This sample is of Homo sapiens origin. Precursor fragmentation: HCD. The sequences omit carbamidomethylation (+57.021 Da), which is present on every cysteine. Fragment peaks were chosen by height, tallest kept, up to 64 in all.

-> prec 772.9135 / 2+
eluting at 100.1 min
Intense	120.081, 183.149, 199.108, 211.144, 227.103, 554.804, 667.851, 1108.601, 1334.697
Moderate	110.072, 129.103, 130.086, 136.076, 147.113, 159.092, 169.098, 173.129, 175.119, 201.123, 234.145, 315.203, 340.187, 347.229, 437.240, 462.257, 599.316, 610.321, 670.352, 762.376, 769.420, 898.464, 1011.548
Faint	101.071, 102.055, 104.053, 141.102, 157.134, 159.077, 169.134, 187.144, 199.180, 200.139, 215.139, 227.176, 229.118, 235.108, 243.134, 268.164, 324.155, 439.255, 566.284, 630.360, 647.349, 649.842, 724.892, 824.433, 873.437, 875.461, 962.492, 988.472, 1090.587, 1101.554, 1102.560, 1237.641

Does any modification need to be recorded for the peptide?
No modification to report.

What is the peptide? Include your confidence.
PLPEPLEVAHDLSK - probable

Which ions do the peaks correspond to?
y(1) at 147.113; y(2) at 234.145; y(3) at 347.229; y(4) at 462.257; y(5) at 599.316; y(6) at 670.352; y(7) at 769.420; y(8) at 898.464; y(9) at 1011.548; y(10) at 1108.601; y(10)^2 at 554.804; y(11) at 1237.641; y(12) at 1334.697; y(12)^2 at 667.851; b(2) at 211.144; b(4) at 437.240; y(1)-H2O at 129.103; y(1)-NH3 at 130.086; y(10)-H2O at 1090.587; y(11)-H2O^2 at 610.321; b(12)-H2O^2 at 647.349; a(2) at 183.149; int. LS-CO at 173.129; int. PE-CO at 199.108; int. LS at 201.123; int. LE-CO at 215.139; int. PE at 227.103; int. EV at 229.118; int. LE at 243.134; int. PEP at 324.155; int. LPE at 340.187; int. PLEV at 439.255; int. PEPLE at 566.284; E immonium at 102.055; H immonium at 110.072

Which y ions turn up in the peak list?
y1, y2, y3, y4, y5, y6, y7, y8, y9, y10, y11 and y12.